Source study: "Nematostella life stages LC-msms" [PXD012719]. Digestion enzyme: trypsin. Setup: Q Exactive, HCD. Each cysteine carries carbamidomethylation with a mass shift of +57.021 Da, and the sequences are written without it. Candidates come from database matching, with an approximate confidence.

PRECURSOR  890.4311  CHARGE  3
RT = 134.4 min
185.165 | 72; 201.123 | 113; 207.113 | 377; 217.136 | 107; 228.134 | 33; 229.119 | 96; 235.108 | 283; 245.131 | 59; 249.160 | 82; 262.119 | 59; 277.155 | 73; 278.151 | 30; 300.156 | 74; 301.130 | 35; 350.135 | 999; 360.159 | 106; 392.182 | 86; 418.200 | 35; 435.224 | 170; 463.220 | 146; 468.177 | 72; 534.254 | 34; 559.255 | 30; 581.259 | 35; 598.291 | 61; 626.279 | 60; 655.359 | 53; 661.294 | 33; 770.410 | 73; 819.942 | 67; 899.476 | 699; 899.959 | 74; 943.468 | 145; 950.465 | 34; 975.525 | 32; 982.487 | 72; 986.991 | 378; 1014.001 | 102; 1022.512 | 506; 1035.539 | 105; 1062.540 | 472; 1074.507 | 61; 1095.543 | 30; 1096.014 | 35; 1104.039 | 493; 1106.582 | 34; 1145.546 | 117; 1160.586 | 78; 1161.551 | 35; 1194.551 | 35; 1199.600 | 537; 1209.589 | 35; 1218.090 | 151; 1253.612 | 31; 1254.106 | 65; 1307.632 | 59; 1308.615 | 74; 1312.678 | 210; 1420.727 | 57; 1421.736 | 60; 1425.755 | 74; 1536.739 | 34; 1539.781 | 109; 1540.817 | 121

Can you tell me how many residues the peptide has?
22 residues long.

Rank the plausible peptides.
- YADLYASSCVNLLHYPFGYLFR [0.99]

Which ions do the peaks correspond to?
201.123 -> internal DL-CO, 207.113 -> a2, 228.134 -> internal NL, 229.119 -> internal DL, 235.108 -> b2, 249.160 -> internal LY-CO, 277.155 -> internal LY, 300.156 -> internal ADL, 301.130 -> internal HY, 350.135 -> b3, 392.182 -> internal DLY, 435.224 -> a4, 463.220 -> b4, 626.279 -> b5, 655.359 -> y5, 770.410 -> y12++, 819.942 -> y13++, 899.476 -> y7, 899.959 -> y14++, 943.468 -> y15++, 986.991 -> y16++, 1014.001 -> y17-NH3++, 1022.512 -> y17++, 1062.540 -> y8, 1095.543 -> y18-NH3++, 1104.039 -> y18++, 1160.586 -> y19++, 1199.600 -> y9, 1209.589 -> y20-NH3++, 1218.090 -> y20++, 1253.612 -> y21++, 1254.106 -> y21++ 13C, 1312.678 -> y10, 1425.755 -> y11, 1539.781 -> y12